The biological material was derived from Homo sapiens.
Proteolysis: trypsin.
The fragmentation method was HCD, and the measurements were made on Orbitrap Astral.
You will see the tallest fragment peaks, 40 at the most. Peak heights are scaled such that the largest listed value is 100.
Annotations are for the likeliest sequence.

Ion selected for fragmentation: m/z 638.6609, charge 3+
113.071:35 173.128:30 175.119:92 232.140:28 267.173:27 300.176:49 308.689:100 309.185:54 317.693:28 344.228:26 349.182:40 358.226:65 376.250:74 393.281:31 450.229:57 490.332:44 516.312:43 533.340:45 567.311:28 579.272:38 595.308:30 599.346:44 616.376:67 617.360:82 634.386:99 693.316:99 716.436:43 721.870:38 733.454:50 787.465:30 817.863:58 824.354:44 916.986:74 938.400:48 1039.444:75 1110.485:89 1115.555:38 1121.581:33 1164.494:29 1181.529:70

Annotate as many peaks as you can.
175.119: y1; 349.182: y3; 450.229: y4; 579.272: y5; 693.316: y6; 824.354: y7; 938.400: y8; 1039.444: y9; 1110.485: y10; 1181.529: y11; 376.250: b1; 533.340: b2; 267.173: b2(2+); 634.386: b3; 317.693: b3(2+); 733.454: b4; 1164.494: y11-17; 516.312: b2-17; 616.376: b3-18; 617.360: b3-17; 308.689: b3-18(2+); 309.185: b3-17(2+); 716.436: b4-17; 358.226: b4-18(2+); 787.465: b5-17

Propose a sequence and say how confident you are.
[TMTpro]-AR[Deamidated]TVAATNMNETSSR
Conf.: 90%

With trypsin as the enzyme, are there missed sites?
Count: 0.

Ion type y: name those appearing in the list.
y1, y3, y4, y5, y6, y7, y8, y9, y10 and y11.

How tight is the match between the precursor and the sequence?
m/z (calc) = 638.6605; error = +0.6 ppm.